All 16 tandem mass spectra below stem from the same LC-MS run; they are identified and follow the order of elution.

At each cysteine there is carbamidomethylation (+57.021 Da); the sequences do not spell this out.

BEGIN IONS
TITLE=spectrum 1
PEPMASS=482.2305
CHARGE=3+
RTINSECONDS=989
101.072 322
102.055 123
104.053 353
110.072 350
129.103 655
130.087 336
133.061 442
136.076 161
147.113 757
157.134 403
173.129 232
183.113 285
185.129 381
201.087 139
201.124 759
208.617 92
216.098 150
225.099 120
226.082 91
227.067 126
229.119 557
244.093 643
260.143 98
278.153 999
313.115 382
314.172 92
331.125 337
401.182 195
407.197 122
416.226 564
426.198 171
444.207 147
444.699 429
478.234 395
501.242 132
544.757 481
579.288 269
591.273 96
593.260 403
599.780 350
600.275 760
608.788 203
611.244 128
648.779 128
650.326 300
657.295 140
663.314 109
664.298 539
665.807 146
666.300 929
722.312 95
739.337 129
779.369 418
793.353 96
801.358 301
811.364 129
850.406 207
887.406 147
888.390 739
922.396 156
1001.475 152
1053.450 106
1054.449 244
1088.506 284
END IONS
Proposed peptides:
1. IIEMTENGGTHDK 85%
2. anything else 15%
Annotation: y1 = 147.11; y12^2 = 666.30; b8 = 888.39; y1-H2O = 129.10; y1-NH3 = 130.09; y12-H2O^2 = 657.30; imm. E = 102.06; imm. M = 104.05; imm. H = 110.07
Probable second peptide in the scan: IDQSISHANAEMK (3+), giving b2 = 229.12; y2 = 278.15; y3 = 407.20; b4 = 444.21; y4 = 478.23; y6 = 663.31; y8 = 887.41

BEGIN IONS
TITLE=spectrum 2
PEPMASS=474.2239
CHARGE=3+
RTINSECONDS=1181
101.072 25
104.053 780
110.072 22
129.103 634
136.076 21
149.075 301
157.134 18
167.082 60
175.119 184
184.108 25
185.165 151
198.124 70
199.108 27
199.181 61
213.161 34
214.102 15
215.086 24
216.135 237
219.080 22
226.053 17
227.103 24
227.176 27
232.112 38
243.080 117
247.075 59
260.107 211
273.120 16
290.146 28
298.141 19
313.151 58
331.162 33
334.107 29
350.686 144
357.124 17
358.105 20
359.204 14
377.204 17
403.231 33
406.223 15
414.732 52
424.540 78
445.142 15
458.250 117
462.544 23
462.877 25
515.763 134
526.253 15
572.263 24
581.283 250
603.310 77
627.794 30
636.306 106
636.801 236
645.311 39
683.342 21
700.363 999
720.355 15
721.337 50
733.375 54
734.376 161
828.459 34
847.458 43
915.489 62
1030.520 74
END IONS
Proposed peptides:
1. MQMDSKPEALDR 99%
Annotation: y1 = 175.12; y2 = 290.15; y3 = 403.23; y5 = 603.31; y6 = 700.36; y6^2 = 350.69; y7 = 828.46; y7^2 = 414.73; y8 = 915.49; y8^2 = 458.25; y9 = 1030.52; y9^2 = 515.76; y10^2 = 581.28; y11^2 = 645.31; b2 = 260.11; y2-NH3 = 273.12; y6-NH3 = 683.34; y7-NH3^2 = 406.22; y11-H2O^2 = 636.31; y11-NH3^2 = 636.80; b2-NH3 = 243.08; a2 = 232.11; internal-SK-H2O = 198.12; internal-PE-CO = 199.11; internal-SK = 216.14; internal-MD-CO = 219.08; internal-PE = 227.10; internal-MD = 247.08; internal-PEA = 298.14; internal-DSK-H2O = 313.15; internal-DSK = 331.16; internal-MDS = 334.11; internal-PEALD = 526.25; imm. Q = 101.07; imm. M = 104.05

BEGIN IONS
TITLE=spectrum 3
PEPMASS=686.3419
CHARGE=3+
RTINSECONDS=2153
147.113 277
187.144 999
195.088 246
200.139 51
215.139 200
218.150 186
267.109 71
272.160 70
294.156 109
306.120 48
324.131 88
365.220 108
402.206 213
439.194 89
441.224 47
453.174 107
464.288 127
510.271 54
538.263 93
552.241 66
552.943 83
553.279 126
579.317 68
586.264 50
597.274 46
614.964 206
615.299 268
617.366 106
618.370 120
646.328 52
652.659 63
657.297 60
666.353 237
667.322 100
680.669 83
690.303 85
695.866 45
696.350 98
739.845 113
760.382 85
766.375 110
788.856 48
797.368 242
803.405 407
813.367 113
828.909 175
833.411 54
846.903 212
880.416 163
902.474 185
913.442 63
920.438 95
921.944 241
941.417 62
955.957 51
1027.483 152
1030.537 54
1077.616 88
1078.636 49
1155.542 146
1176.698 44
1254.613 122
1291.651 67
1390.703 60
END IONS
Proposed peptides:
1. TIGEHEVNFQVHSDVFAK 99%
Annotation: y1 = 147.11; y2 = 218.15; y3 = 365.22; y4 = 464.29; y5 = 579.32; y6 = 666.35; y7 = 803.41; y7^2 = 402.21; y8 = 902.47; y9 = 1030.54; y11 = 1291.65; y11^2 = 646.33; y12 = 1390.70; y12^2 = 695.87; y13^2 = 760.38; y14^2 = 828.91; y16^2 = 921.94; y16^3 = 614.96; y17^3 = 652.66; b2 = 215.14; b3 = 272.16; b5 = 538.26; b7 = 766.38; b8 = 880.42; b9 = 1027.48; b10 = 1155.54; b11 = 1254.61; b14^2 = 797.37; b15^2 = 846.90; b16^2 = 920.44; b17^2 = 955.96; y2-H2O = 200.14; b14-NH3^2 = 788.86; a2 = 187.14; a5 = 510.27; p-NH3^3 = 680.67; internal-EH = 267.11; internal-GEH-H2O = 306.12; internal-GEH = 324.13; internal-VHSD = 439.19; internal-GEHE = 453.17; y16^3 iso1 = 615.30

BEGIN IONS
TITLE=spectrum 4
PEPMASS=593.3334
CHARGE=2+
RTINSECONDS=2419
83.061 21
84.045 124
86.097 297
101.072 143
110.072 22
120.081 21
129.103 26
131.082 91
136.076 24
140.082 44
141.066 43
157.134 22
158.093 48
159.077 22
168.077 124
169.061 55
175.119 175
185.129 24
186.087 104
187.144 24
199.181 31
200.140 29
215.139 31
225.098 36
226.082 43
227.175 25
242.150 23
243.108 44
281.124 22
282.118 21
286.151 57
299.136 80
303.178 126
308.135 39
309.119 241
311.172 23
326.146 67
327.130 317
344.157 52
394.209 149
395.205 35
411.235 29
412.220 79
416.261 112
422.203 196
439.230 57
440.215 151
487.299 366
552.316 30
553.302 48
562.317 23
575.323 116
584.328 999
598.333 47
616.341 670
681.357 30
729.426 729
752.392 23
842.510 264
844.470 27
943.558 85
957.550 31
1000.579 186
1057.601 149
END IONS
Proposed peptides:
1. QGGTLLEAIQR 99%
Annotation: y1 = 175.12; y2 = 303.18; y3 = 416.26; y4 = 487.30; y5 = 616.34; y6 = 729.43; y7 = 842.51; y8 = 943.56; y9 = 1000.58; y10 = 1057.60; b2 = 186.09; b3 = 243.11; b4 = 344.16; y2-NH3 = 286.15; y5-H2O = 598.33; b2-H2O = 168.08; b2-NH3 = 169.06; b3-H2O = 225.10; b3-NH3 = 226.08; b4-H2O = 326.15; b4-NH3 = 327.13; b5-H2O = 439.23; b5-NH3 = 440.22; b6-H2O = 552.32; b6-NH3 = 553.30; b7-H2O = 681.36; b8-H2O = 752.39; a1 = 101.07; a2 = 158.09; p-H2O^2 = 584.33; internal-GT-CO = 131.08; internal-GT-H2O = 141.07; internal-AI-CO = 157.13; internal-GT = 159.08; internal-AI = 185.13; internal-TL-CO = 187.14; internal-LL-CO = 199.18; internal-TL = 215.14; internal-LL = 227.18; internal-IQ = 242.15; imm. E-H2O = 84.05; imm. L/I = 86.10

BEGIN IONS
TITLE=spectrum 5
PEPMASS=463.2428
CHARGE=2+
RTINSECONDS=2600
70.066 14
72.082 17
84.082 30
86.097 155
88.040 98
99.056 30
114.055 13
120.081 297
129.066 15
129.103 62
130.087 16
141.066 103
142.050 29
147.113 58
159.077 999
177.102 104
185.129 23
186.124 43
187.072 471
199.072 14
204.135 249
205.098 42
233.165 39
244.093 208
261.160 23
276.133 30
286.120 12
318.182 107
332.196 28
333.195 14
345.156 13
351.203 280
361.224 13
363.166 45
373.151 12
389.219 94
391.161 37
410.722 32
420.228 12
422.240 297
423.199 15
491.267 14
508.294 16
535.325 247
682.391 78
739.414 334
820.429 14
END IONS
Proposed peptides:
1. DAGFIAFGK 99%
Annotation: y1 = 147.11; y2 = 204.14; y3 = 351.20; y4 = 422.24; y5 = 535.33; y6 = 682.39; y7 = 739.41; b2 = 187.07; b3 = 244.09; b4 = 391.16; y1-H2O = 129.10; y1-NH3 = 130.09; y2-H2O = 186.12; y3-H2O = 333.20; b4-H2O = 373.15; a1 = 88.04; a2 = 159.08; a4 = 363.17; internal-AG = 129.07; internal-GF-CO = 177.10; internal-IA = 185.13; internal-GF = 205.10; internal-FI-CO = 233.17; internal-FI = 261.16; internal-AGF = 276.13; internal-GFI = 318.18; internal-FIA = 332.20; internal-AGFI = 389.22; imm. K-NH3 = 84.08; imm. L/I = 86.10; imm. F = 120.08

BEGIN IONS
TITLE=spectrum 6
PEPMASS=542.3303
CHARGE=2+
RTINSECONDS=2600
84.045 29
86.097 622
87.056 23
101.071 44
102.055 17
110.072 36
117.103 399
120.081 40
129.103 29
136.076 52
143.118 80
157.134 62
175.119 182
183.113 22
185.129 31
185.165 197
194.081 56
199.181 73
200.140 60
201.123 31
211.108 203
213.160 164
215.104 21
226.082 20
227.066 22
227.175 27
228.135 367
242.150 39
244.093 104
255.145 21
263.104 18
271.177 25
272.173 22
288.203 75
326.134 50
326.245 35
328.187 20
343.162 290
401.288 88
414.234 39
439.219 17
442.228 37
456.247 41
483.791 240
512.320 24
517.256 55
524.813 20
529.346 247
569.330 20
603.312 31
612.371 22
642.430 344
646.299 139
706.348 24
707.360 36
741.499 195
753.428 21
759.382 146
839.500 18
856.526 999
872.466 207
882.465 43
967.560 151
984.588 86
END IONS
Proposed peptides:
1. VQDVIQIIR 99%
Annotation: y1 = 175.12; y2 = 288.20; y3 = 401.29; y4 = 529.35; y5 = 642.43; y6 = 741.50; y7 = 856.53; y8 = 984.59; b2 = 228.14; b3 = 343.16; b4 = 442.23; y2-NH3 = 271.18; y4-NH3 = 512.32; y7-NH3 = 839.50; y8-NH3 = 967.56; y8-H2O^2 = 483.79; b2-NH3 = 211.11; b3-NH3 = 326.13; a2 = 200.14; a4 = 414.23; internal-II-CO = 199.18; internal-DV = 215.10; internal-II = 227.18; internal-IQ = 242.15; internal-QD = 244.09; internal-DVI = 328.19; internal-QDVI = 456.25; imm. Q-NH3 = 84.05; imm. L/I = 86.10; imm. Q = 101.07
Probable second peptide in the scan: LVIIEMNPR (2+), giving b2 = 213.16; y2 = 272.17; b3 = 326.25; y4 = 517.26; y5 = 646.30; y6 = 759.38; y7 = 872.47

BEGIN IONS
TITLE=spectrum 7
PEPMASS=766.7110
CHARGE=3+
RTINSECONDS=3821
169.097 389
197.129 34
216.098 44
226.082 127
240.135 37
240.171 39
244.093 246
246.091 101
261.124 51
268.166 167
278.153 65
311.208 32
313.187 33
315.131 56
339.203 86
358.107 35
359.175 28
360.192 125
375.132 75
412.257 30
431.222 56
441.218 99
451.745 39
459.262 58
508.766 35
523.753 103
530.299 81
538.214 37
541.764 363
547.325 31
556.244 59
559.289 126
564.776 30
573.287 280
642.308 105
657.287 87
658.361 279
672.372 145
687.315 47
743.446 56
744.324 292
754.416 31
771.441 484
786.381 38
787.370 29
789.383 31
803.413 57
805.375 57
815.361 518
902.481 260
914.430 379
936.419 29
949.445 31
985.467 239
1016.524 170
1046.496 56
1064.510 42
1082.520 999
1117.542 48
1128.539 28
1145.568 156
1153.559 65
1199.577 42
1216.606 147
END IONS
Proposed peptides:
1. VPYVAQIMNEAPAVASTDYMK 98%
Annotation: y2 = 278.15; y3 = 441.22; y4 = 556.24; y5 = 657.29; y6 = 744.32; y7 = 815.36; y8 = 914.43; y9 = 985.47; y10 = 1082.52; y10^2 = 541.76; y11 = 1153.56; b2 = 197.13; b3 = 360.19; b4 = 459.26; b5 = 530.30; b6 = 658.36; b7 = 771.44; b8 = 902.48; b9 = 1016.52; b10 = 1145.57; b11 = 1216.61; y2-NH3 = 261.12; y10-H2O = 1064.51; b7-NH3 = 754.42; b10-NH3 = 1128.54; b11-NH3 = 1199.58; a7 = 743.45; internal-AP = 169.10; internal-NE-CO = 216.10; internal-NE-H2O = 226.08; internal-APA = 240.14; internal-NE = 244.09; internal-MN = 246.09; internal-PAV = 268.17; internal-AQI = 313.19; internal-NEA = 315.13; internal-APAV = 339.20; internal-IMN = 359.18; internal-MNE = 375.13; internal-VAQI = 412.26; internal-PYVA = 431.22; internal-PYVAQ = 559.29; internal-PYVAQI = 672.37

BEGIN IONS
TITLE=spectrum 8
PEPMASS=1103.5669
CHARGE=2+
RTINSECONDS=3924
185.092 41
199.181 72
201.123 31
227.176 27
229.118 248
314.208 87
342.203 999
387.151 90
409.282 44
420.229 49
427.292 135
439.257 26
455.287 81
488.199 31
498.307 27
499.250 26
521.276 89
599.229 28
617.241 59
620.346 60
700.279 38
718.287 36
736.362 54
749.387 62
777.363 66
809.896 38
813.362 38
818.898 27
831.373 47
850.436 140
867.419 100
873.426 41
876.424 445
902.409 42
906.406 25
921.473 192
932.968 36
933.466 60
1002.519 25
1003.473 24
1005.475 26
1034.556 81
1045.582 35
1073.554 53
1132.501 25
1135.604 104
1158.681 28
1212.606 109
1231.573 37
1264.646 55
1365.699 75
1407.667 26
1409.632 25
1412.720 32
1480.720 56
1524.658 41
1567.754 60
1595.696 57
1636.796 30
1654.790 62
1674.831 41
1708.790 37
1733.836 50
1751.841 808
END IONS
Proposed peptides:
1. IDLIPSSDTETLATEVTCLK 99%
Annotation: y3 = 420.23; y4 = 521.28; y5 = 620.35; y6 = 749.39; y7 = 850.44; y8 = 921.47; y9 = 1034.56; y10 = 1135.60; y11 = 1264.65; y12 = 1365.70; y13 = 1480.72; y14 = 1567.75; y15 = 1654.79; y16 = 1751.84; y16^2 = 876.42; y17^2 = 932.97; b2 = 229.12; b3 = 342.20; b4 = 455.29; y15-H2O^2 = 818.90; y16-H2O = 1733.84; y16-H2O^2 = 867.42; a2 = 201.12; a3 = 314.21; a4 = 427.29; internal-PS = 185.09; internal-LI-CO = 199.18; internal-LI = 227.18; internal-PSSD = 387.15; internal-DLIP = 439.26; internal-PSSDT = 488.20; internal-PSSDTE = 617.24; y17^2 iso1 = 933.47

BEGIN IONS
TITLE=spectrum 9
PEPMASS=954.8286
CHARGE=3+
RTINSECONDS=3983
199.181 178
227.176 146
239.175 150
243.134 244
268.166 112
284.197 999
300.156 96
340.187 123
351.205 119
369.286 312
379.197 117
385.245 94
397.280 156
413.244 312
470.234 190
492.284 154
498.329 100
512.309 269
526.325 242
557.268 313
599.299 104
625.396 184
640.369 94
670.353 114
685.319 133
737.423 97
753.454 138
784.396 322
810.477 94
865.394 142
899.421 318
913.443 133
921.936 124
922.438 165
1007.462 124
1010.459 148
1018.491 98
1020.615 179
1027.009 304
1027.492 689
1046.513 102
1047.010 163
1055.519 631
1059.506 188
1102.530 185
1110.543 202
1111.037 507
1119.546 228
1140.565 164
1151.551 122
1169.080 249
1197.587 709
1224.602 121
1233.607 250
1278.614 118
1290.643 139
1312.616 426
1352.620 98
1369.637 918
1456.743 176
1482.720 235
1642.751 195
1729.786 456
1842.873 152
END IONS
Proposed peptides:
1. LGLIEVQGPILSCLGDGIQDNLSGHEK 99%
Annotation: y4 = 470.23; y5 = 557.27; y6 = 670.35; y7 = 784.40; y8 = 899.42; y9 = 1027.49; y10 = 1140.57; y11 = 1197.59; y11^2 = 599.30; y12 = 1312.62; y13 = 1369.64; y13^2 = 685.32; y14 = 1482.72; y15 = 1642.75; y16 = 1729.79; y16^2 = 865.39; y17 = 1842.87; y17^2 = 921.94; y19^2 = 1027.01; y20^2 = 1055.52; y21^2 = 1119.55; y22^2 = 1169.08; y23^2 = 1233.61; b3 = 284.20; b4 = 397.28; b5 = 526.33; b6 = 625.40; b7 = 753.45; b8 = 810.48; b10 = 1020.62; y9-NH3 = 1010.46; y13-NH3 = 1352.62; y19-NH3^2 = 1018.49; y20-H2O^2 = 1046.51; y20-NH3^2 = 1047.01; y21-H2O^2 = 1110.54; y21-NH3^2 = 1111.04; y23-H2O^2 = 1224.60; a4 = 369.29; a5 = 498.33; internal-LI-CO = 199.18; internal-LI = 227.18; internal-IE = 243.13; internal-GPI = 268.17; internal-GLIE = 413.24; y17^2 iso1 = 922.44

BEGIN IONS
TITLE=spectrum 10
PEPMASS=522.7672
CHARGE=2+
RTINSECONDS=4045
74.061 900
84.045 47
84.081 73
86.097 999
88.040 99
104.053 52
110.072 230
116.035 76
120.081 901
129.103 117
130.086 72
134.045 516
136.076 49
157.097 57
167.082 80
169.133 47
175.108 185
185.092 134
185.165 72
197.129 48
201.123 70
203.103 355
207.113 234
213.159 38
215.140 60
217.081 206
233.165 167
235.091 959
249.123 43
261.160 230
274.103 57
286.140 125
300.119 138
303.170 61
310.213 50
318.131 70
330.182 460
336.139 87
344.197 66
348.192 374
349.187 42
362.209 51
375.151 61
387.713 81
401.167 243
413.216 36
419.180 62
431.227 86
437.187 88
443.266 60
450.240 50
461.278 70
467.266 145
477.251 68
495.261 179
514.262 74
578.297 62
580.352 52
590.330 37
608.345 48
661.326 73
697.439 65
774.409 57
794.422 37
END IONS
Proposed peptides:
1. FSLFITTTD 99%
Annotation: y1 = 134.05; y2 = 235.09; y3 = 336.14; y4 = 437.19; b3 = 348.19; b4 = 495.26; b5 = 608.35; y1-H2O = 116.04; y2-H2O = 217.08; y3-H2O = 318.13; y4-H2O = 419.18; b3-H2O = 330.18; b4-H2O = 477.25; b5-H2O = 590.33; a2 = 207.11; a4 = 467.27; a5 = 580.35; internal-TT-CO = 175.11; internal-TT-H2O = 185.09; internal-IT-H2O = 197.13; internal-SL = 201.12; internal-TT = 203.10; internal-IT = 215.14; internal-LF-CO = 233.17; internal-LF = 261.16; internal-FIT-H2O = 344.20; internal-FIT = 362.21; internal-SLFI = 461.28; imm. T = 74.06; imm. L/I = 86.10; imm. D = 88.04; imm. F = 120.08

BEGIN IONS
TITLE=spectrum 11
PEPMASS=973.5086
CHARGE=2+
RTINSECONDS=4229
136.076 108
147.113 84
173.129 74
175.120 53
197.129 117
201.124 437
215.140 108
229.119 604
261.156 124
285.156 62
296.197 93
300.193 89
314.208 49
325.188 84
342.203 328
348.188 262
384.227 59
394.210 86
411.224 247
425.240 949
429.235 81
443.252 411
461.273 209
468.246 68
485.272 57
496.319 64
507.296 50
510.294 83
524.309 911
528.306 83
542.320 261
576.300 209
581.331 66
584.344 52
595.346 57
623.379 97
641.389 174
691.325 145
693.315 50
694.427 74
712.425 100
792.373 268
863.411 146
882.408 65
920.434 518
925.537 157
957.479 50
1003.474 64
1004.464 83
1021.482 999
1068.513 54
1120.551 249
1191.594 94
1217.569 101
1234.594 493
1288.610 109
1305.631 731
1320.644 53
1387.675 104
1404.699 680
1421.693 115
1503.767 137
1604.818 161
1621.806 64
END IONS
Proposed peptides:
1. DLITVVANVTGATDDLSNK 99%
Annotation: y1 = 147.11; y2 = 261.16; y3 = 348.19; y4 = 461.27; y5 = 576.30; y6 = 691.33; y7 = 792.37; y8 = 863.41; y9 = 920.43; y10 = 1021.48; y11 = 1120.55; y12 = 1234.59; y13 = 1305.63; y14 = 1404.70; y15 = 1503.77; y16 = 1604.82; b2 = 229.12; b3 = 342.20; b4 = 443.25; b5 = 542.32; b6 = 641.39; b7 = 712.43; b9 = 925.54; y10-H2O = 1003.47; y10-NH3 = 1004.46; y12-NH3 = 1217.57; y13-NH3 = 1288.61; y14-NH3 = 1387.68; b4-H2O = 425.24; b5-H2O = 524.31; b6-H2O = 623.38; a2 = 201.12; a3 = 314.21; internal-IT-H2O = 197.13; internal-IT = 215.14; internal-VAN = 285.16; internal-TVV = 300.19; internal-VVAN = 384.23

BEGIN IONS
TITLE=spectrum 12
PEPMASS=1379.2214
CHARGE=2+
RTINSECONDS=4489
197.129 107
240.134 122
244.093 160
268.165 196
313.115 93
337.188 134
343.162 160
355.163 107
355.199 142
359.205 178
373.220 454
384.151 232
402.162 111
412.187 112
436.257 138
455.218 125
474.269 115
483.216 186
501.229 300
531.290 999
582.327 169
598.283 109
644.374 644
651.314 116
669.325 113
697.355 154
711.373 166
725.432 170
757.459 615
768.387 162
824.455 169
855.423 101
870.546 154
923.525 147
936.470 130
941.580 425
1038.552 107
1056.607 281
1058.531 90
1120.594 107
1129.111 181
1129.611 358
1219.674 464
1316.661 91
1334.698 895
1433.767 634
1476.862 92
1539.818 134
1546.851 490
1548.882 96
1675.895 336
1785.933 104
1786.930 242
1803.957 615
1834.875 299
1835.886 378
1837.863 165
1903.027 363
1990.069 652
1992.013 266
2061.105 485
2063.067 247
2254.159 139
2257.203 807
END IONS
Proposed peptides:
1. VDQSAPVASVQELVDYDAIIIGTPTR 99%
Annotation: y3 = 373.22; y4 = 474.27; y5 = 531.29; y6 = 644.37; y7 = 757.46; y8 = 870.55; y9 = 941.58; y10 = 1056.61; y11 = 1219.67; y12 = 1334.70; y13 = 1433.77; y14 = 1546.85; y15 = 1675.90; y16 = 1803.96; y17 = 1903.03; y18 = 1990.07; y19 = 2061.11; y21 = 2257.20; y21^2 = 1129.11; b3 = 343.16; b5 = 501.23; b6 = 598.28; b7 = 697.36; b8 = 768.39; b9 = 855.42; y16-H2O = 1785.93; y16-NH3 = 1786.93; y21-NH3^2 = 1120.59; b4-H2O = 412.19; b5-H2O = 483.22; internal-PV = 197.13; internal-DQ = 244.09; internal-APV = 268.17; internal-SAPV = 355.20; internal-DQSA = 402.16; internal-PVASVQ = 582.33; y21^2 iso1 = 1129.61

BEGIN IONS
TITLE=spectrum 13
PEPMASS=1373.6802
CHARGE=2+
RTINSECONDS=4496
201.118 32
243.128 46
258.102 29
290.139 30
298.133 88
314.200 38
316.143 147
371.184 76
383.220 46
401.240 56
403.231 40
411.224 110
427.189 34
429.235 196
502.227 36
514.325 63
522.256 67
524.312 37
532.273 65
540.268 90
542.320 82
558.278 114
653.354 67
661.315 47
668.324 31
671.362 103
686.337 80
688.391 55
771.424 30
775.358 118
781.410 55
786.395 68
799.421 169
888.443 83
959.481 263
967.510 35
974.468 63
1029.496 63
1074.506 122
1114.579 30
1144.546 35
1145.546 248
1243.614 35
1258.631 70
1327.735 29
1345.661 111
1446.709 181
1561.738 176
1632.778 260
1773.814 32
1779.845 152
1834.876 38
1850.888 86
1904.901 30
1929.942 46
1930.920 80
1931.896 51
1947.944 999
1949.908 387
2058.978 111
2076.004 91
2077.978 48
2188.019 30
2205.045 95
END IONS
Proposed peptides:
1. LDSLLEQPAFADTSIADALNEELDR 99%
Annotation: y3 = 403.23; y4 = 532.27; y5 = 661.32; y6 = 775.36; y7 = 888.44; y8 = 959.48; y9 = 1074.51; y10 = 1145.55; y11 = 1258.63; y12 = 1345.66; y13 = 1446.71; y14 = 1561.74; y15 = 1632.78; y16 = 1779.85; y17 = 1850.89; y18 = 1947.94; y18^2 = 974.47; y19 = 2076.00; y20 = 2205.05; b4 = 429.24; b5 = 542.32; b6 = 671.36; b7 = 799.42; b9 = 967.51; b10 = 1114.58; y18-NH3 = 1930.92; y19-NH3 = 2058.98; y19-H2O^2 = 1029.50; y20-NH3 = 2188.02; b4-H2O = 411.22; b5-H2O = 524.31; b6-H2O = 653.35; b7-H2O = 781.41; a4 = 401.24; a5 = 514.33; a7 = 771.42; internal-PAFAD = 502.23; y18-NH3 iso1 = 1931.90

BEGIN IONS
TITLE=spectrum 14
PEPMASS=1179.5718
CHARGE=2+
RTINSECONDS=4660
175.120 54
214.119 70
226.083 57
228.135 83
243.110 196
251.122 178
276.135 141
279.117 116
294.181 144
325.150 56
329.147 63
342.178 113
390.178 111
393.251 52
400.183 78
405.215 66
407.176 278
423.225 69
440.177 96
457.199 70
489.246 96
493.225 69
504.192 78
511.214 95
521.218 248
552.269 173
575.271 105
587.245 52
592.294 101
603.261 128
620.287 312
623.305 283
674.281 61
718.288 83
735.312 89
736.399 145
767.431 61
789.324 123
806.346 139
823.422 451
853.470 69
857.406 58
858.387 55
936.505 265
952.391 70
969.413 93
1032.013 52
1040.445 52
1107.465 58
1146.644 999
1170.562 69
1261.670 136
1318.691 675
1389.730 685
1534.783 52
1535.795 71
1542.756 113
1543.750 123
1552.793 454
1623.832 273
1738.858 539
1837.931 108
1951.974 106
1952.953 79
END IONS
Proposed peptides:
1. MFQNVDAYAGDPILSLAEEFK 99%
Annotation: y2 = 294.18; y3 = 423.23; y4 = 552.27; y5 = 623.31; y7 = 823.42; y8 = 936.51; y10 = 1146.64; y11 = 1261.67; y12 = 1318.69; y13 = 1389.73; y14 = 1552.79; y15 = 1623.83; y16 = 1738.86; y17 = 1837.93; y18 = 1951.97; b2 = 279.12; b3 = 407.18; b4 = 521.22; b5 = 620.29; b6 = 735.31; b7 = 806.35; b8 = 969.41; b9 = 1040.45; y3-H2O = 405.22; y14-H2O = 1534.78; y19-NH3^2 = 1032.01; b4-NH3 = 504.19; b5-NH3 = 603.26; b6-NH3 = 718.29; b7-NH3 = 789.32; b8-NH3 = 952.39; a2 = 251.12; a4 = 493.23; a5 = 592.29; p-H2O^2 = 1170.56; internal-NV = 214.12; internal-QN = 243.11; internal-FQ = 276.14; internal-NVD = 329.15; internal-QNV = 342.18; internal-FQN = 390.18; internal-NVDA = 400.18; internal-QNVD = 457.20; internal-FQNV = 489.25; y14-H2O iso1 = 1535.80; y18 iso1 = 1952.95

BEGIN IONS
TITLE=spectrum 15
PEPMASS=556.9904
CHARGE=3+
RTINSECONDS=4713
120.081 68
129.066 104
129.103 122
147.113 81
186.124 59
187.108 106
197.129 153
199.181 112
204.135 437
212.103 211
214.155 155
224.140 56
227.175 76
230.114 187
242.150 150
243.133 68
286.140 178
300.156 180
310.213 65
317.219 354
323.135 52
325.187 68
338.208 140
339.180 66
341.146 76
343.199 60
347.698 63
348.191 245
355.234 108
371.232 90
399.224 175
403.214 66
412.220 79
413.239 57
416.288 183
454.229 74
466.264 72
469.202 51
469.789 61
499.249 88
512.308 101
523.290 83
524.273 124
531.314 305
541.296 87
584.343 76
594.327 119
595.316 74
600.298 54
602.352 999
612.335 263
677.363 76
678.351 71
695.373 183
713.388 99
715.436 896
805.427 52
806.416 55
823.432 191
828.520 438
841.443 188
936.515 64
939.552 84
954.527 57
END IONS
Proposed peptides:
1. QLIEGATQLLADVLGK 99%
Annotation: y1 = 147.11; y2 = 204.14; y3 = 317.22; y4 = 416.29; y5 = 531.31; y6 = 602.35; y7 = 715.44; y8 = 828.52; b2 = 242.15; b3 = 355.23; b5 = 541.30; b6 = 612.34; b7 = 713.39; b8 = 841.44; b9 = 954.53; y1-H2O = 129.10; y2-H2O = 186.12; y2-NH3 = 187.11; y6-H2O = 584.34; y9-NH3 = 939.55; y9-H2O^2 = 469.79; b2-H2O = 224.14; b3-NH3 = 338.21; b4-H2O = 466.26; b5-H2O = 523.29; b5-NH3 = 524.27; b6-H2O = 594.33; b7-H2O = 695.37; b8-H2O = 823.43; b9-H2O = 936.52; a2 = 214.16; internal-GA = 129.07; internal-LI-CO = 199.18; internal-TQ-H2O = 212.10; internal-LI = 227.18; internal-TQ = 230.11; internal-IE = 243.13; internal-ADV = 286.14; internal-IEG = 300.16; internal-TQL-H2O = 325.19; internal-TQL = 343.20; internal-LADV = 399.22; internal-LIEG = 413.24

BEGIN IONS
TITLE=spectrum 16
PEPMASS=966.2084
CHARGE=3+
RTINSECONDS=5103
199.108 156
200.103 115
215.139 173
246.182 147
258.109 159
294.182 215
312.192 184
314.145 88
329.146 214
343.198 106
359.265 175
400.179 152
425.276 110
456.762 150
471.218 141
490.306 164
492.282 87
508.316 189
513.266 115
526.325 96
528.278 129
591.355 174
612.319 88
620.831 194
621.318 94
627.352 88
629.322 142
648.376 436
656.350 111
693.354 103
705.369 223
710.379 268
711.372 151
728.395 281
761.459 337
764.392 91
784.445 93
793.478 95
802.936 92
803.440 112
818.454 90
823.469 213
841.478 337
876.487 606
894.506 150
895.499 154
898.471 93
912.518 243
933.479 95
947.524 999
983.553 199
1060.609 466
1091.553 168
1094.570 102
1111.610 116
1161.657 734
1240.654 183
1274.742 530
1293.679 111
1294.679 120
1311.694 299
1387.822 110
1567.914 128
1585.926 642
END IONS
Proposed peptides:
1. TLQGQTVIAAQEAPTILTLADLGTMLVK 99%
Annotation: y2 = 246.18; y3 = 359.27; y4 = 490.31; y5 = 591.36; y6 = 648.38; y7 = 761.46; y8 = 876.49; y9 = 947.52; y10 = 1060.61; y11 = 1161.66; y12 = 1274.74; y13 = 1387.82; y15 = 1585.93; b2 = 215.14; b3 = 343.20; b5 = 528.28; b6 = 629.32; b7 = 728.40; b8 = 841.48; b9 = 912.52; b10 = 983.55; b11 = 1111.61; b12 = 1240.65; b13 = 1311.69; y15-H2O = 1567.91; b7-H2O = 710.38; b7-NH3 = 711.37; b8-H2O = 823.47; b9-H2O = 894.51; b13-H2O = 1293.68; internal-PT = 199.11; internal-AQ = 200.10; internal-QE = 258.11; internal-PTI-H2O = 294.18; internal-PTI = 312.19; internal-QGQ = 314.15; internal-AQE = 329.15; internal-AAQE = 400.18; internal-PTIL = 425.28; internal-PTILT = 526.33; b9-H2O iso1 = 895.50; b13-H2O iso1 = 1294.68

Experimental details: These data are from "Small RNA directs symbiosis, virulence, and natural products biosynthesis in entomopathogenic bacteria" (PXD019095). Species sampled: Photorhabdus laumondii. The study examines how the Hfq-dependent small RNA ArcZ controls specialized metabolite production in entomopathogenic bacteria by base-pairing with the mRNA of the repressor HexA. Label-free proteomics of bacterial cell pellets was used alongside transcriptomics to describe the regulon. The protein sample was treated with trypsin for digestion. For these measurements the instrument was Q Exactive.